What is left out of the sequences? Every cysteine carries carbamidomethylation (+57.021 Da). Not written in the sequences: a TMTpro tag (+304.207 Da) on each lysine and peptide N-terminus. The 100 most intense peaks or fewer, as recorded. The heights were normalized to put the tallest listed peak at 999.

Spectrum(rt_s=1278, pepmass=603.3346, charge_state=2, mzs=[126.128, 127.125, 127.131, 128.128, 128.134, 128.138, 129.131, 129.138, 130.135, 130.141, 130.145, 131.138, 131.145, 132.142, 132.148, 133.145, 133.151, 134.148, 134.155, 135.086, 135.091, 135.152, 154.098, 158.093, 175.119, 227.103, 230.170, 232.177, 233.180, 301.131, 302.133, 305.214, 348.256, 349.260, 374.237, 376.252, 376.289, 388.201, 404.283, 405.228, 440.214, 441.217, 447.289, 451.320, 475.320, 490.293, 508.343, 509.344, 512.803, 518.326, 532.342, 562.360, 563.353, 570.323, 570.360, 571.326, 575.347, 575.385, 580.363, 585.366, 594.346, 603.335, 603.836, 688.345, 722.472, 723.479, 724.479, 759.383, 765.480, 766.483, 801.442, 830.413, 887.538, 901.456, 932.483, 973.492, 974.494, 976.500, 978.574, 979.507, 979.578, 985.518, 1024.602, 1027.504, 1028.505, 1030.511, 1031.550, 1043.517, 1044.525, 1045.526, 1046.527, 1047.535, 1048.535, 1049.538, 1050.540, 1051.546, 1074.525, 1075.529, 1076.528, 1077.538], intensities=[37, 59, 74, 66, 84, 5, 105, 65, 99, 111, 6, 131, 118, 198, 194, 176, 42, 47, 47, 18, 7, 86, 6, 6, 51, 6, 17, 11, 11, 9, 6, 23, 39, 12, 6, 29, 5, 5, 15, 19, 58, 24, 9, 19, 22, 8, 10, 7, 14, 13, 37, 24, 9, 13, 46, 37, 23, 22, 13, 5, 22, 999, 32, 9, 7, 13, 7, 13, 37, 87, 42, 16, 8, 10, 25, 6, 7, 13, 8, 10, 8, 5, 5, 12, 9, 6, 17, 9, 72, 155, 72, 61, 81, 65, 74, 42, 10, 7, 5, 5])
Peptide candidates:
1. AAAGPEMVR - 99%
Modified residues: only the fixed ones; Precursor error: -1.0 ppm; Bonds covered: 7 of 8; Neutral mass: 1204.655 Da; Specificity: one end was not made by the enzyme; Order taken from the database: P5-E6
Identified fragments:
mz,ion
126.128,reporter ion
127.125,reporter ion
127.131,reporter ion
128.128,reporter ion
128.134,reporter ion
128.138,reporter ion
129.131,reporter ion
129.138,reporter ion
130.135,reporter ion
130.141,reporter ion
130.145,reporter ion
131.138,reporter ion
131.145,reporter ion
132.142,reporter ion
132.148,reporter ion
133.145,reporter ion
133.151,reporter ion
134.148,reporter ion
134.155,reporter ion
135.152,reporter ion
158.093,y1-NH3
175.119,y1
305.214,whole tag
348.256,a1
349.260,a1 isotope
376.252,b1
388.201,y3-NH3
405.228,y3
447.289,b2
518.326,b3
575.347,b4
603.335,precursor 2+
603.836,precursor 2+ isotope
688.345,y6
759.383,y7
801.442,b6
830.413,y8
932.483,b7
1031.550,b8

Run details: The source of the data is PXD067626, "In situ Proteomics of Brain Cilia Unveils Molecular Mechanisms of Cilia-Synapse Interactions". The specimen is from Mus musculus. The sample: extract: streptavidin-enriched biotinylated proteins; fraction: fraction 5. Proteolysis: trypsin. How were the ions fragmented? By HCD.